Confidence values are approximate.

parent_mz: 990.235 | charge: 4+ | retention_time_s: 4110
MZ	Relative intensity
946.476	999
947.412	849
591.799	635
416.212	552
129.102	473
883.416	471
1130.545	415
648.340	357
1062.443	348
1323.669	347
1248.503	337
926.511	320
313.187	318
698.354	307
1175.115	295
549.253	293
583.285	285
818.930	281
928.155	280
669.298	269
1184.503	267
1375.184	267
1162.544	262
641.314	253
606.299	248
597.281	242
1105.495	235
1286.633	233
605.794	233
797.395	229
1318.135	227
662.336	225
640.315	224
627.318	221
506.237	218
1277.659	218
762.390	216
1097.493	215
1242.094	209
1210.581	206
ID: YRGEYKDNALLAQLIQDKLDAYKADDPTM(ox)GEGPDK
Chance of being right: 90%
Formula: C172H269N45O60S
Explained intensity: 52%
Bond coverage: 11 of 34
Protein's organism: Homo sapiens
Measured neutral mass: 3956.911 Da
Residues whose order the peaks leave open: Y1-E4, D7-A9, A12-I15, Q16-K23, A24-D25, P27-E31, G32-K35
Ion assignments: 947.412 -> y9, 416.212 -> y4, 129.102 -> y1-H2O, 883.416 -> y9-CH4SO, 1062.443 -> y10, 1323.669 -> b11, 1248.503 -> y12, 313.187 -> internal LAQ, 549.253 -> b9++, 669.298 -> b5, 1184.503 -> y12-CH4SO, 606.299 -> b10++ 13C, 597.281 -> b10-NH3++, 1105.495 -> y20++, 605.794 -> b10++, 797.395 -> b6, 1318.135 -> y24++, 662.336 -> b11++, 506.237 -> b4, 1097.493 -> b9, 1210.581 -> b10

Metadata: Organism of origin: Homo sapiens. The digest was prepared with trypsin. Fragmentation method: HCD.